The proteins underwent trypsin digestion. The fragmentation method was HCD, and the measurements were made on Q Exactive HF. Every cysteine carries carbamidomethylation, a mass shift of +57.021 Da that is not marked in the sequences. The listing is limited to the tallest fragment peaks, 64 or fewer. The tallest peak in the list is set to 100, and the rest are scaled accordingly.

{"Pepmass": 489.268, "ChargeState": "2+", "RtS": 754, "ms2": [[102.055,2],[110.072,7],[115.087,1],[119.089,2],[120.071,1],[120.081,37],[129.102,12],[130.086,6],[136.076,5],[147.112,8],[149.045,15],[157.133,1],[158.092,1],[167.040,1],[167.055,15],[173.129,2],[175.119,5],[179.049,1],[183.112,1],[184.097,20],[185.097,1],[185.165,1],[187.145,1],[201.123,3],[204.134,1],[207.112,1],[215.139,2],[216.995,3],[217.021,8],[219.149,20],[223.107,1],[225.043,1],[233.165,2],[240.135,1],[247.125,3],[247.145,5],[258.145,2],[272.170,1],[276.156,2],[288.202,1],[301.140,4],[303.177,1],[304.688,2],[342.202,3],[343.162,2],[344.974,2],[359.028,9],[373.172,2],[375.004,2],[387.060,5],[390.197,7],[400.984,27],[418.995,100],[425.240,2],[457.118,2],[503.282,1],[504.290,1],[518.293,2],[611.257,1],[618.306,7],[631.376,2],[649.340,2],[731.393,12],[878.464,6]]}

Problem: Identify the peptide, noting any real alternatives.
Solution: VFLK(+100.02)NEK, 0.99

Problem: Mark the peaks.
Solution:
102.06: imm E
120.08: imm F
129.10: y1-H2O
130.09: y1-NH3
147.11: y1
219.15: a2
247.15: b2
258.15: y2-H2O
276.16: y2
301.14: y4-NH3 2+
373.17: y3-NH3
390.20: y3
618.31: y4
731.39: y5
878.46: y6

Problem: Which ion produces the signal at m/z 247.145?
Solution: m/z 247.145, ion b2, the first 2 residues (VF), charge 1+.